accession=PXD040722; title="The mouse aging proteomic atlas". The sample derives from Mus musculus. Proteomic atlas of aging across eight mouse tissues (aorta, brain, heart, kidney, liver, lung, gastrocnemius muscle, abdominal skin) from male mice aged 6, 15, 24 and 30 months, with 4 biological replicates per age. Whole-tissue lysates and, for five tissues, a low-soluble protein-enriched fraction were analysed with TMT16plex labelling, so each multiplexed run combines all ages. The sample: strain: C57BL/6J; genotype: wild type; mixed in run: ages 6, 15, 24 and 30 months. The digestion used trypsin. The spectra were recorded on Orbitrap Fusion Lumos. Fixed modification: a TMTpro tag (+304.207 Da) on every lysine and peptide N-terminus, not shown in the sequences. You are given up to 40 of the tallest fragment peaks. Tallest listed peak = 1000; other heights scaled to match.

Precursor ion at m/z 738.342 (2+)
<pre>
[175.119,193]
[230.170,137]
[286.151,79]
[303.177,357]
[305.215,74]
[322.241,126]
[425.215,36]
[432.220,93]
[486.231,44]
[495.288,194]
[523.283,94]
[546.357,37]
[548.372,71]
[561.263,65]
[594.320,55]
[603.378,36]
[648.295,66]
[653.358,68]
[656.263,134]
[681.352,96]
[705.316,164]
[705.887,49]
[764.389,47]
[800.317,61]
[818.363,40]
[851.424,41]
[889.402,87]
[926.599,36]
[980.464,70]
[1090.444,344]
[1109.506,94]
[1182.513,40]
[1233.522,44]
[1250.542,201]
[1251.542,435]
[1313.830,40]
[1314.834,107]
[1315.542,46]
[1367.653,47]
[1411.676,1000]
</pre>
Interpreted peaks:
  175.119 y_1
  286.151 y_2-NH3
  303.177 y_2
  305.215 cleaved tag
  432.220 y_3
  495.288 a_1
  523.283 b_1
  561.263 y_4
  594.320 b_2
  648.295 y_5
  653.358 a_3
  681.352 b_3
  764.389 b_4-CH4SO
  818.363 y_7-CH4SO
  851.424 b_5-CH4SO
  889.402 y_8-CH4SO
  980.464 b_6-CH4SO
  1109.506 b_7-CH4SO
Candidates, best first:
- W[+31.9898]ASM[+15.9949]SEEQR (0.90)
Modifications: dioxidation on W1 and oxidation on M4; Elemental formula: C54[13C]7H95N15[15N]2O23S; Matched intensity: 36%; Backbone bonds with an ion: 8 of 8; Protein: Tyrosine-protein kinase BAZ1B (Baz1b, Q9Z277); Protein positions: 536-544; Protein's organism: Mus musculus; Neutral mass: 1474.669 Da; Residues the ladder does not order: none